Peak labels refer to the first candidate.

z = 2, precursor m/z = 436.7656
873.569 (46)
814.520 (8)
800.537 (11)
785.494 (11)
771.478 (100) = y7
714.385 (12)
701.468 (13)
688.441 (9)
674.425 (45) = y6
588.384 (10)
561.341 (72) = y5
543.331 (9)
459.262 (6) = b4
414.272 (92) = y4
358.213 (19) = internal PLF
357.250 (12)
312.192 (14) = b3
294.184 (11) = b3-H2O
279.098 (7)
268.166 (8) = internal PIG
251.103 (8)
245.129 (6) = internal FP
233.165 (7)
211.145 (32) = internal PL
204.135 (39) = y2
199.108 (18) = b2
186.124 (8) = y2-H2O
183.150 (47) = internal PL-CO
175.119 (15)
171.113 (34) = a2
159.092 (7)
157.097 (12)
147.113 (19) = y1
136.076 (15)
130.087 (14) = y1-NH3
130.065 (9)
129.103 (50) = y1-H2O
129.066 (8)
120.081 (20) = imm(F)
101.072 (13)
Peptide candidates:
1. TPLFPIGK (confidence 0.99)
Elemental formula: C43H69N9O10 | Precursor mass error: -0.1 ppm | Intensity explained: 73% | Backbone bonds with an ion: 6 of 7 | Source protein: Inosine-adenosine-guanosine-nucleoside hydrolase (Tb03.27C5.420, Q57ZL6) | Location: 63-70 | Precursor neutral mass: 871.517 Da | Order not shown by the fragments: P5-I6

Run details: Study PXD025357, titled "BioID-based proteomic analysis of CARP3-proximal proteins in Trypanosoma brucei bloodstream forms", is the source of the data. Taxon: Trypanosoma brucei. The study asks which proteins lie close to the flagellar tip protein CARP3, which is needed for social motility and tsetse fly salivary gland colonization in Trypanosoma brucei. Proteins were subjected to digestion with trypsin. Source instrument: Q Exactive. Multiply charged fragments may be listed at their singly charged m/z, since the data were charge-deconvoluted.